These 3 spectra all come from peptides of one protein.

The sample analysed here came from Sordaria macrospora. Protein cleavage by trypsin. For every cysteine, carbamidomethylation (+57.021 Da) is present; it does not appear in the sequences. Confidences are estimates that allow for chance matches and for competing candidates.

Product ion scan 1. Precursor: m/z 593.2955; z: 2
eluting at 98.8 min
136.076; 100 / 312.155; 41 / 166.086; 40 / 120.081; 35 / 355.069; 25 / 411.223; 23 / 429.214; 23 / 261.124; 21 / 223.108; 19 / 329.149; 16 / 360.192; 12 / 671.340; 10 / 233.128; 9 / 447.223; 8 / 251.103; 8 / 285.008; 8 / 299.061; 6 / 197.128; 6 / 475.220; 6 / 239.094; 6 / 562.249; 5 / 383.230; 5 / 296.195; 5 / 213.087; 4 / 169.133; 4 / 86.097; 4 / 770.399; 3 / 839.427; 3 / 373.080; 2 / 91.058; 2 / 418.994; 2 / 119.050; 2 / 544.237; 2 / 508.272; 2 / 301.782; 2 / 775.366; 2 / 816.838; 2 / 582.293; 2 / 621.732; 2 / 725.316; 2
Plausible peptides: {"DPVVPYVSYF": "99%"}
Peak identities: y1 = 166.086 | y2 = 329.149 | y6 = 775.366 | b2 = 213.087 | b3 = 312.155 | b4 = 411.223 | b5 = 508.272 | b6 = 671.340 | b8-H2O = 839.427 | a4 = 383.230 | int. PV-CO = 169.133 | int. PV = 197.128 | int. SY-CO = 223.108 | int. PY-CO = 233.128 | int. SY = 251.103 | int. PY = 261.124 | int. PVV = 296.195 | int. VPY = 360.192 | int. PYVS = 447.223 | imm. F = 120.081 | imm. Y = 136.076

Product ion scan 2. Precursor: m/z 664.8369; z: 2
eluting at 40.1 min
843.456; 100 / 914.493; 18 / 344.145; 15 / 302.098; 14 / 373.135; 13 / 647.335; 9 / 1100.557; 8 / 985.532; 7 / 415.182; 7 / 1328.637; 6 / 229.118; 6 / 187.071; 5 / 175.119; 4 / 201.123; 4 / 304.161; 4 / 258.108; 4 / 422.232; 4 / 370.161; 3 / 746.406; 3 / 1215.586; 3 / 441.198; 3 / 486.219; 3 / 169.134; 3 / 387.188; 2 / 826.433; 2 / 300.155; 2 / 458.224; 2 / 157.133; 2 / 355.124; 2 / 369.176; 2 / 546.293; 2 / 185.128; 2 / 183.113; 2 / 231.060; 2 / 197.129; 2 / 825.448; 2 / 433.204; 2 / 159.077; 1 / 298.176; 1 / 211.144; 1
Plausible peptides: {"LDDAAPVTLEER": "99%"}
Peak identities: y1 = 175.119 | y2 = 304.161 | y3 = 433.204 | y4 = 546.293 | y5 = 647.335 | y6 = 746.406 | y7 = 843.456 | y7²⁺ = 422.232 | y8 = 914.493 | y9 = 985.532 | y10 = 1100.557 | y11 = 1215.586 | b2 = 229.118 | b3 = 344.145 | b4 = 415.182 | b5 = 486.219 | y7-H2O = 825.448 | y7-NH3 = 826.433 | a2 = 201.123 | a4 = 387.188 | a5 = 458.224 | int. DA-CO = 159.077 | int. PV-CO = 169.134 | int. DA = 187.071 | int. PV = 197.129 | int. DD = 231.060 | int. DAA = 258.108 | int. PVT = 298.176 | int. DDA = 302.098 | int. DDAA = 373.135

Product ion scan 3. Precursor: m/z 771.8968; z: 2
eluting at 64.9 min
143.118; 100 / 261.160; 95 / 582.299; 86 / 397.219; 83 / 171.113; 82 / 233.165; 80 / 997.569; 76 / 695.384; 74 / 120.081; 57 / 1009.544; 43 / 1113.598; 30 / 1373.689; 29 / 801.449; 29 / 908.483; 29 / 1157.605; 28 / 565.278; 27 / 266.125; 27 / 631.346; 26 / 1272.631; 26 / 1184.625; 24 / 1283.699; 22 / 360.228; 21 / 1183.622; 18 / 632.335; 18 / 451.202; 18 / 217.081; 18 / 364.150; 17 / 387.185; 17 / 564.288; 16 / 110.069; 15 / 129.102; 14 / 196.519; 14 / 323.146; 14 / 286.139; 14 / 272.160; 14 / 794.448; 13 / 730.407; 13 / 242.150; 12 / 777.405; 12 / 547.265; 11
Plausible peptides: {"AVTDFTNVIGQHQL": "99%"}
Peak identities: y3 = 397.219 | y5 = 582.299 | y6 = 695.384 | y7 = 794.448 | y9 = 1009.544 | b2 = 171.113 | b3 = 272.160 | b4 = 387.185 | y2-H2O = 242.150 | a2 = 143.118 | int. TD = 217.081 | int. QH = 266.125 | int. GQH = 323.146 | int. TDF = 364.150 | int. GQHQ = 451.202 | imm. F = 120.081

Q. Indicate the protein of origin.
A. Carnitine O-acetyltransferase, mitochondrial (SMACR_01845, A0A8S9A5W8).

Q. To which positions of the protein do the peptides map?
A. DPVVPYVSYF (144-153), LDDAAPVTLEER (315-326), AVTDFTNVIGQHQL (416-429).

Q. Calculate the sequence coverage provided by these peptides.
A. A total of 36 of 644 residues (6%).